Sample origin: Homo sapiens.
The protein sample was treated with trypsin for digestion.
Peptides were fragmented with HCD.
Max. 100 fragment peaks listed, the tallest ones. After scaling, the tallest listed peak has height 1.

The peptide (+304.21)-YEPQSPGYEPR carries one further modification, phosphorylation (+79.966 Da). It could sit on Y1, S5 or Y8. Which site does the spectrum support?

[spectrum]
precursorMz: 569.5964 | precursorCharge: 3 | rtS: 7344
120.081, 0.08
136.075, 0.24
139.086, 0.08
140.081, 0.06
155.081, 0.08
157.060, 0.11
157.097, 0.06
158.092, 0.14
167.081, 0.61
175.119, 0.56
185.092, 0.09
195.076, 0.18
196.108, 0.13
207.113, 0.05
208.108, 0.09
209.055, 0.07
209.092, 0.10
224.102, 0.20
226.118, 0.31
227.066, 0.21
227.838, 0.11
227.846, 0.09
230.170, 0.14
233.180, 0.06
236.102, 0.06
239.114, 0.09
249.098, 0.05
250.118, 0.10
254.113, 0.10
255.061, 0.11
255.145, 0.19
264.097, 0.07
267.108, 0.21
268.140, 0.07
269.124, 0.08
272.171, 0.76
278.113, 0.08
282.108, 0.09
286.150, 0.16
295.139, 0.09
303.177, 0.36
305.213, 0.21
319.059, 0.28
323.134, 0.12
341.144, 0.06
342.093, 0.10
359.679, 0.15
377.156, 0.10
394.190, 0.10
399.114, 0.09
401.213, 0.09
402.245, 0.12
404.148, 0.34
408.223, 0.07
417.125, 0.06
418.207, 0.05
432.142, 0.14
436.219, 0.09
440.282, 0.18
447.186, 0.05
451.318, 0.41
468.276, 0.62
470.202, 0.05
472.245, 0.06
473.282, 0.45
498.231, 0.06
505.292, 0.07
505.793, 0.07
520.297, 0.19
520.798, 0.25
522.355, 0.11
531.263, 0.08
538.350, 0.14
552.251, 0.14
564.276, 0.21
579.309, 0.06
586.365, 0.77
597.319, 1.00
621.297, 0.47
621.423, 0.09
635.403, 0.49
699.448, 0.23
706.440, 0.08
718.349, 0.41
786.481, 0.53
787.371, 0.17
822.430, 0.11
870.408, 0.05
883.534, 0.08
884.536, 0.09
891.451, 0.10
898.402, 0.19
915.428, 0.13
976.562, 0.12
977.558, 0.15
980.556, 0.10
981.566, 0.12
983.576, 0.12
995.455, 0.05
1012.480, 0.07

Modification site S5, peptide (+304.21)-YEPQS(+79.97)PGYEPR. With the modification on S5 there is a fit to y4+ at 564.276, y5+ at 621.297 and y6+ at 718.349; with it on Y8 there is not. b1+ at 468.276, b2+ at 597.319 and b4+ at 822.430 can be matched with the modification on S5, but not with it on Y1.

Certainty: 99%
Fragment ions:
136.075 immonium Y
158.092 y1-NH3+
175.119 y1+
255.145 y2-NH3+
272.171 y2+
305.213 cleaved tag
359.679 y6++
394.190 y7-H3PO4++
401.213 y3+
440.282 a1+
447.186 internal PGYE
468.276 b1+
564.276 y4+
579.309 b2-H2O+
597.319 b2+
621.297 y5+
718.349 y6+
787.371 y7-H3PO4+
822.430 b4+
891.451 b5-H3PO4+
915.428 y8-H3PO4+
1012.480 y9-H3PO4+